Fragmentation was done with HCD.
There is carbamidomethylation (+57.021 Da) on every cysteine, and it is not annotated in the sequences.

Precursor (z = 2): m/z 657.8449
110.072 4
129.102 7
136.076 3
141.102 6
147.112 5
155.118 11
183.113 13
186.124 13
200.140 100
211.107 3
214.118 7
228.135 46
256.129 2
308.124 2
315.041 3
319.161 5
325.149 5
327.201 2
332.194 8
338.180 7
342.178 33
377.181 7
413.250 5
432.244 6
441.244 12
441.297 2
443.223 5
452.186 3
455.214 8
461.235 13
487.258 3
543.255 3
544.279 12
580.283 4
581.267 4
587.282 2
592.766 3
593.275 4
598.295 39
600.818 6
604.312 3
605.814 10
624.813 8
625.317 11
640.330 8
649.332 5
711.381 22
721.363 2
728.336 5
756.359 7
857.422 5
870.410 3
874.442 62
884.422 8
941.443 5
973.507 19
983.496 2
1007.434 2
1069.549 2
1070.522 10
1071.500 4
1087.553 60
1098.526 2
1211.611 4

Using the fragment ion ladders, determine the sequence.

Precursor (2+) at m/z 657.8449: neutral mass 1313.675 Da.

y series, read from the C-terminus, beginning at water plus a proton (19.018):
y1 147.112: +128.094 = K
y3 332.194: +185.082 = a gap that fits A + N, or G + Q (order open)
y4 461.235: +129.041 = E
y5 598.295: +137.060 = H
y6 711.381: +113.086 = L/I
y7 874.442: +163.061 = Y
y8 973.507: +99.065 = V
y9 1087.553: +114.046 = N
What remains between the final y ion and the whole peptide (MH+)? 227.13 = a gap that fits A + R, or L/I + N, or Q + V (order open)

b ladder from the N-terminus, baseline proton = 1.007:
b2 228.135: +227.128 = a gap that fits A + R, or L/I + N, or Q + V (order open)
b3 342.178: +114.043 = N
b4 441.244: +99.066 = V
b5 604.312: +163.068 = Y
b(n) 983.496: +379.184 = an unresolved gap
What is left from the last b ion to MH+ less water: 313.18 = an unresolved gap

Reading, N- to C-terminus: {227.128}NVYLHE{185.082}K (unresolved stretches are given as masses). L stands for leucine or isoleucine, which have the same mass.

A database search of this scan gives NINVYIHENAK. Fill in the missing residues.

- NI: calculated 227.127, observed 227.128
- NA: calculated 185.080, observed 185.082
Calculated mass 1313.673 Da; observed 1313.675 Da.

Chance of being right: 0.99
Fragment annotation: immonium H 110.072, y1-H2O 129.102, immonium Y 136.076, y1 147.112, int(NV-CO) 186.124, a2 200.140, b2-NH3 211.107, int(NV) 214.118, b2 228.135, b3-NH3 325.149, int(INV) 327.201, y3 332.194, b3 342.178, int(NVY) 377.181, a4 413.250, b4 441.244, y4-H2O 443.223, int(HENA) 452.186, y4 461.235, y8++ 487.258, int(YIHE) 543.255, y9++ 544.279, y5-H2O 580.283, y5-NH3 581.267, b5-NH3 587.282, y5 598.295, y10++ 600.818, b5 604.312, precursor-NH3++ 649.332, y6 711.381, y7-NH3 857.422, y7 874.442, y8 973.507, b8 983.496, y9-H2O 1069.549, y9-NH3 1070.522, y9 1087.553